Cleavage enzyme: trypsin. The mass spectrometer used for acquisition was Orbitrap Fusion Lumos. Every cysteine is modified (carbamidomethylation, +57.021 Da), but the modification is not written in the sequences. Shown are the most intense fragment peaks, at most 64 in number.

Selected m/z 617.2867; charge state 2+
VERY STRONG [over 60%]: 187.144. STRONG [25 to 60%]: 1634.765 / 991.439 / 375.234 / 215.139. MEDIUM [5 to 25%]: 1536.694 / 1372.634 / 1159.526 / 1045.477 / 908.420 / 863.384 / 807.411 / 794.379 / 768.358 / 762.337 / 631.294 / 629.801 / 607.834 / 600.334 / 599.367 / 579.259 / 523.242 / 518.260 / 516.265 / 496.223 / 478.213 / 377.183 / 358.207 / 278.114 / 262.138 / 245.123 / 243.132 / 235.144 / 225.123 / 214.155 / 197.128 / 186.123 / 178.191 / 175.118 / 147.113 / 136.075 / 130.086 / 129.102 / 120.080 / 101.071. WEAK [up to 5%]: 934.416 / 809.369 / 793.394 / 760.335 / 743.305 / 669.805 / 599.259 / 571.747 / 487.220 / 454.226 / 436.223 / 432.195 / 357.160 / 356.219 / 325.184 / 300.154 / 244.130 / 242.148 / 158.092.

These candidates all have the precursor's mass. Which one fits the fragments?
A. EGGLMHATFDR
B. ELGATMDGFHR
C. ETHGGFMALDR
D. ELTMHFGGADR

B (ELGATMDGFHR). Totals of matched b and y ions: 1 for A, 11 for B, 1 for C and 4 for D.

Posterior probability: 0.99
Assignments:
m/z 175.12: y_1
m/z 516.27: y_4
m/z 631.29: y_5
m/z 762.34: y_6
m/z 863.38: y_7
m/z 432.20: y_7^2+
m/z 934.42: y_8
m/z 991.44: y_9
m/z 496.22: y_9^2+
m/z 243.13: b_2
m/z 300.15: b_3
m/z 158.09: y_1-17
m/z 487.22: y_9-18^2+
m/z 225.12: b_2-18
m/z 454.23: b_5-18
m/z 215.14: a_2
m/z 242.15: internal LGA
m/z 120.08: F immonium